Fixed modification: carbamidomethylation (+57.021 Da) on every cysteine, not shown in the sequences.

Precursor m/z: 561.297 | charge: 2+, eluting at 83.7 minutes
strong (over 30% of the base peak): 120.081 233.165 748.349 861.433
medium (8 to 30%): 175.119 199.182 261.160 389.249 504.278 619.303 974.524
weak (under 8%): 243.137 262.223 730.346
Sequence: FLIEDDLTR (confident, 99%)
Calculated monoisotopic mass: 1120.5764 Da
Explained intensity: 95%
Backbone bonds with an ion: 7 of 8
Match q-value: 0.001
Taxon: Ramazzottius varieornatus
Interpreted peaks:
| m/z | ion |
|---|---|
| 175.119 | y1 |
| 389.249 | y3 |
| 504.278 | y4 |
| 619.303 | y5 |
| 748.349 | y6 |
| 861.433 | y7 |
| 974.524 | y8 |
| 261.160 | b2 |
| 730.346 | y6-H2O |
| 233.165 | a2 |
| 120.081 | F immonium |

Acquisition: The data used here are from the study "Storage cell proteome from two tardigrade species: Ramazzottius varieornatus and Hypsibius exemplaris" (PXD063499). Organisms in this study: Ramazzottius varieornatus and Hypsibius exemplaris. Experimental condition: material: storage cells; treatment: starved 48 h. The proteins were cleaved with trypsin. These are HCD spectra acquired on Orbitrap Exploris 480.